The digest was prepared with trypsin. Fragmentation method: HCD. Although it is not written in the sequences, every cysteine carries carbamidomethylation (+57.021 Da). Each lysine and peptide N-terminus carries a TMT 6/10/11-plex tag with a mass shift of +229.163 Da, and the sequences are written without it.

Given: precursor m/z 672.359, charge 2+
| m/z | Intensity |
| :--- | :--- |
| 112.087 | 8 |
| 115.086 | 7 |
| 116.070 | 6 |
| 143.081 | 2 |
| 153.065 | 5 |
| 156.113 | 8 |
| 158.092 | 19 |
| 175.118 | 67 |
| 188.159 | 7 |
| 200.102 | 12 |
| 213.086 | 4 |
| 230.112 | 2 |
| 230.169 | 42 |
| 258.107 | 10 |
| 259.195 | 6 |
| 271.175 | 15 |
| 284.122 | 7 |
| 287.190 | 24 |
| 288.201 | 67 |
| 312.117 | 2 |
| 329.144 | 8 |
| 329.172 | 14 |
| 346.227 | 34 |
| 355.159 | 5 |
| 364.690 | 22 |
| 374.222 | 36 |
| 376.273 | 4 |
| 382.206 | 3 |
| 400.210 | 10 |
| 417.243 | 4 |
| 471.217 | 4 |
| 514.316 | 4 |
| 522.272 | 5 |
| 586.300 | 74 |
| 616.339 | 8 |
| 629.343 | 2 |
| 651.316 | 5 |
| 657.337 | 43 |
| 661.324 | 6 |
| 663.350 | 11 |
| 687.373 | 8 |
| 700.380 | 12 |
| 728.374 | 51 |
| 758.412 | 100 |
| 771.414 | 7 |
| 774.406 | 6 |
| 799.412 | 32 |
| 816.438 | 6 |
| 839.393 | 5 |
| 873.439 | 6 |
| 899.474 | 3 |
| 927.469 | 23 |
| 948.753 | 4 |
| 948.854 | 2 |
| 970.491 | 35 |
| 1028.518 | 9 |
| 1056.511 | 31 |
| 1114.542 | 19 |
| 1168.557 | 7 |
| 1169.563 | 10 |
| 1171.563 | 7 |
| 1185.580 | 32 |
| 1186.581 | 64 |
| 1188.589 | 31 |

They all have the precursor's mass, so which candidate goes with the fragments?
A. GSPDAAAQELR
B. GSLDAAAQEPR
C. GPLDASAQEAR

Candidate A, GSPDAAAQELR. The matched b and y ions number 16 for A, 4 for B and 3 for C.

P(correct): 0.99
Peak assignments: [(758.412, "y7"), (586.300, "b4"), (288.201, "y2"), (175.118, "y1"), (728.374, "b6"), (657.337, "b5"), (230.169, "whole tag"), (374.222, "b2"), (970.491, "y9"), (346.227, "a2"), (799.412, "b7"), (1056.511, "b9"), (287.190, "b1"), (927.469, "b8"), (158.092, "y1-NH3"), (271.175, "y2-NH3"), (700.380, "a6"), (200.102, "int AQ"), (663.350, "precursor-H2O++"), (258.107, "int QE"), (1028.518, "a9"), (687.373, "y6"), (329.144, "int AQE"), (616.339, "y5"), (112.087, "imm(R-NH3)"), (771.414, "a7"), (284.122, "int PDA"), (115.086, "int AA-CO"), (259.195, "a1"), (873.439, "y8"), (355.159, "int PDAA"), (213.086, "int PD"), (417.243, "y3"), (899.474, "a8"), (143.081, "int AA"), (629.343, "a5"), (230.112, "int QE-CO")]